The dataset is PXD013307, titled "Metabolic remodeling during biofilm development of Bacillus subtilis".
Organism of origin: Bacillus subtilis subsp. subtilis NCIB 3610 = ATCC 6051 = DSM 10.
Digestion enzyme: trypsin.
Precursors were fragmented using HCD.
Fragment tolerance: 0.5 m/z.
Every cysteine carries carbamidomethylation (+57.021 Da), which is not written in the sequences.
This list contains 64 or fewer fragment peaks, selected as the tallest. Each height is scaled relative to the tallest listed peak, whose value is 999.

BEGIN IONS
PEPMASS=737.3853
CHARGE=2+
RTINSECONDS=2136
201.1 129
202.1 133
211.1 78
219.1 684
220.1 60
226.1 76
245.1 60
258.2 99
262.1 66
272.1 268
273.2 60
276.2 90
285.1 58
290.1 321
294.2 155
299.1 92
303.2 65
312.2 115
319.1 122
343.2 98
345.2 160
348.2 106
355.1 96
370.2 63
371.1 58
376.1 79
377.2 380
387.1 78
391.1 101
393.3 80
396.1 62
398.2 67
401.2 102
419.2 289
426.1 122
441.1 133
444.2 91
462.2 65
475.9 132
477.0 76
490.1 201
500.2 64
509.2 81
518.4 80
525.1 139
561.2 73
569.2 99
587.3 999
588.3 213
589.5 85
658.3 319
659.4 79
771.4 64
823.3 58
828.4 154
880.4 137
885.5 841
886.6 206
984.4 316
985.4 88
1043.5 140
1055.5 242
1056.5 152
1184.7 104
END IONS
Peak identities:
276.2	y2 +EK
377.2	y3 +T
587.3	y5 +PI
658.3	y6 +A
771.4	y7 +L
828.4	y8 +G
885.5	y9 +G
1055.5	y11 +AV
1184.7	y12 +E
219.1	b2 +AM(ox)
290.1	b3 +A
419.2	b4 +E
490.1	b5 +A
569.2	y5-H2O
201.1	b2-H2O
272.1	b3-H2O
401.2	b4-H2O
262.1	a3
391.1	a4
462.2	a5
561.2	a6
984.4	y10 or b11
588.3	y5 isotope
659.4	y6 isotope
886.6	y9 isotope
1056.5	y11 isotope
Plausible peptides: {"AM(ox)AEAVGGLAPITEK": "99%"}
PTMs: oxidation on M2
Share of listed intensity explained: 65%
Backbone bonds with an ion: 11 of 14
From protein: Bifunctional homocysteine S-methyltransferase/5,10-methylenetetrahydrofolate reductase (yitJ, O06745)
Species: Bacillus subtilis
Precursor neutral mass: 1472.756 Da
Residues whose order the peaks leave open: A1-M2, P11-I12, E14-K15